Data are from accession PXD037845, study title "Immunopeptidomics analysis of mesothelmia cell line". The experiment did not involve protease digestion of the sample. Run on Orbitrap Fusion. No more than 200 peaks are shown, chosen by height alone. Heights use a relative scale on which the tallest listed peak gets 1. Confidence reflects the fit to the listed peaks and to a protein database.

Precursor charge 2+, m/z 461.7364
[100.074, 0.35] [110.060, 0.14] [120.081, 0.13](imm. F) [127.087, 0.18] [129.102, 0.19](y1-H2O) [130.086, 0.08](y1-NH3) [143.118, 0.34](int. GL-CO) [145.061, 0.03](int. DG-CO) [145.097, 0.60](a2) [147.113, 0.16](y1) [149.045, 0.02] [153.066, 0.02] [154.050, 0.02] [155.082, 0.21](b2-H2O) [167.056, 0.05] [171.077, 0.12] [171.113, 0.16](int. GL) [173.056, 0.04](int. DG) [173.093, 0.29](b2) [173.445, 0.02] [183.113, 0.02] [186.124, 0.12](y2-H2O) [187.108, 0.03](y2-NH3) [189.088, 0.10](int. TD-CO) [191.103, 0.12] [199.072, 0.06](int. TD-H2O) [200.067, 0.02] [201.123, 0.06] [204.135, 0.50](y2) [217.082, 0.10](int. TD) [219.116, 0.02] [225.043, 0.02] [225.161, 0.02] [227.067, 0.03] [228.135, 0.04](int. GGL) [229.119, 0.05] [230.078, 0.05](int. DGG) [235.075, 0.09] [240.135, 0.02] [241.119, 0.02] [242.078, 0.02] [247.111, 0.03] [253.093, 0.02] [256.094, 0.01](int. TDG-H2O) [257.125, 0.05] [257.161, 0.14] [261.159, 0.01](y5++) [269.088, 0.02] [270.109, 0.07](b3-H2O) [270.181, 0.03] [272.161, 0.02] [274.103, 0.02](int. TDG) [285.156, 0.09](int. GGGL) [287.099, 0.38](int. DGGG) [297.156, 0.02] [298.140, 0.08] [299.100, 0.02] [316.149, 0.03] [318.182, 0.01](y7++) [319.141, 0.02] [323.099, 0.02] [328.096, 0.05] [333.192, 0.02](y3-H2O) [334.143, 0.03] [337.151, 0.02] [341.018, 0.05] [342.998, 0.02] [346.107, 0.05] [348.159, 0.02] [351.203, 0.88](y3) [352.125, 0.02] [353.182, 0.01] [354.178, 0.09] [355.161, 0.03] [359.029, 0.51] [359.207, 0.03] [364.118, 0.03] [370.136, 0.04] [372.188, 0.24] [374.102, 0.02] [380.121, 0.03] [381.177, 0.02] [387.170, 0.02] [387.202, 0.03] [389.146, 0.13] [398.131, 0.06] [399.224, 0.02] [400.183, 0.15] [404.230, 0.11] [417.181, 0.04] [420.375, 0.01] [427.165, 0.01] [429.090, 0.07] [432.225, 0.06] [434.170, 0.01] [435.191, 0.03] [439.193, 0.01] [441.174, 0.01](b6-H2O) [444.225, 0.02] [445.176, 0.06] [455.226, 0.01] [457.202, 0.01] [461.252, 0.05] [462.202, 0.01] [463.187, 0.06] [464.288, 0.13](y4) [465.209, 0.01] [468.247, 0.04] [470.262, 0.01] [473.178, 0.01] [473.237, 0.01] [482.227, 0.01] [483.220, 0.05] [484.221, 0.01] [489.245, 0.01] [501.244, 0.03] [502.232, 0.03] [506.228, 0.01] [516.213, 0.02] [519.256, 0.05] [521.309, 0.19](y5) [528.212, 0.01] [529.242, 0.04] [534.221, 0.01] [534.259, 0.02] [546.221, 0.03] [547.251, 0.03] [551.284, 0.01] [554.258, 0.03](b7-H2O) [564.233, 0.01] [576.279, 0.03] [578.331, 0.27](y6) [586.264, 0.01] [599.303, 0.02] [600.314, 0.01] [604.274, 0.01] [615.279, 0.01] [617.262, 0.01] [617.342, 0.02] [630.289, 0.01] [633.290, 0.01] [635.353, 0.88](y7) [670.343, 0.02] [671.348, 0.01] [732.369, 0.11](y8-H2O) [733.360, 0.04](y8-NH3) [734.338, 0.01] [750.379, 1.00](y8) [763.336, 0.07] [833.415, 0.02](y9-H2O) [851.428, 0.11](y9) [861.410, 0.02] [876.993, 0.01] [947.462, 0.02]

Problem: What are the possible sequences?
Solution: ATDGGGLFGK
Probability: 99%

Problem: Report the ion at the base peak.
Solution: Assignment for m/z 750.379: y8, i.e. the last 8 residues (DGGGLFGK), charge 1+.